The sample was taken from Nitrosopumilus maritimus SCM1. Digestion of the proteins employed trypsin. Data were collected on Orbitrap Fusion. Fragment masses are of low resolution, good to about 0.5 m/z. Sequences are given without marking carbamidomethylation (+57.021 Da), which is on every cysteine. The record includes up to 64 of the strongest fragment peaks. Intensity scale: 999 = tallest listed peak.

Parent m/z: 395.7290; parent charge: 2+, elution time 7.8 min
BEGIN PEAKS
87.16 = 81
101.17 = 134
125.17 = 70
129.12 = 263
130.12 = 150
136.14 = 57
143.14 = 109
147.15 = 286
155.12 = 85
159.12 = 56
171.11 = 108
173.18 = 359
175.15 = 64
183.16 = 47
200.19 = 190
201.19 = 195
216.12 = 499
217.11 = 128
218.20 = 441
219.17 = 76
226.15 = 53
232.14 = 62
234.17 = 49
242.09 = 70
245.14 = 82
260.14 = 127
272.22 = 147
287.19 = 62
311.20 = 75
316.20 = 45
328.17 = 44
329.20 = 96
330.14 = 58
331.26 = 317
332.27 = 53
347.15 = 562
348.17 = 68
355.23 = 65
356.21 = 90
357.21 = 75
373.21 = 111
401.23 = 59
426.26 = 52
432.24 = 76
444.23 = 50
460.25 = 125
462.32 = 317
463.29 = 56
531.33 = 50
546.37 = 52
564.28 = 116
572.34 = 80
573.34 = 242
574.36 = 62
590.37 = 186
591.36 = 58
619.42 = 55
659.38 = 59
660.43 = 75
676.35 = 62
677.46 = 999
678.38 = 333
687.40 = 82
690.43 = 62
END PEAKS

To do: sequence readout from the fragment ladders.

The precursor, m/z 395.7290 with charge state 2+, has neutral mass 789.443 Da.

y series read C-terminus first; origin at water plus a proton (19.018):
y1 147.15: +128.13 = K/Q
y2 218.20: +71.05 = A
y3 331.26: +113.06 = L/I
y4 462.32: +131.06 = M
y5 590.37: +128.05 = K/Q
y6 677.46: +87.09 = S
Taking the last y ion from MH+ leaves 112.99 = L/I

For the b series, read from the N-terminus and start from a proton (1.007):
b2 201.19: +200.18 = possibly A + E, or L/I + S, or T + V (order not shown)
b3 329.20: +128.01 = K/Q
b4 460.25: +131.05 = M
b5 573.34: +113.09 = L/I
What remains between the final b ion and the whole peptide (MH+, less water)? 199.10 = possibly A + K/Q (order not shown)

The match is LSQMIAK (calculated mass 789.442 Da). These steps cannot tell L from I or K from Q.

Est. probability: 0.99
Identified fragments: y(1) (147.15); y(2) (218.20); y(3) (331.26); y(4) (462.32); y(5) (590.37); y(6) (677.46); b(2) (201.19); b(3) (329.20); b(4) (460.25); b(5) (573.34); y(1)-H2O (129.12); y(2)-H2O (200.19); y(5)-H2O (572.34); y(6)-H2O (659.38); y(6)-NH3 (660.43); b(2)-H2O (183.16); b(3)-H2O (311.20); a(2) (173.18); a(4) (432.24); y(4) M+1 (463.29); b(5) M+1 (574.36); y(5) M+1 (591.36); y(6) M+1 (678.38)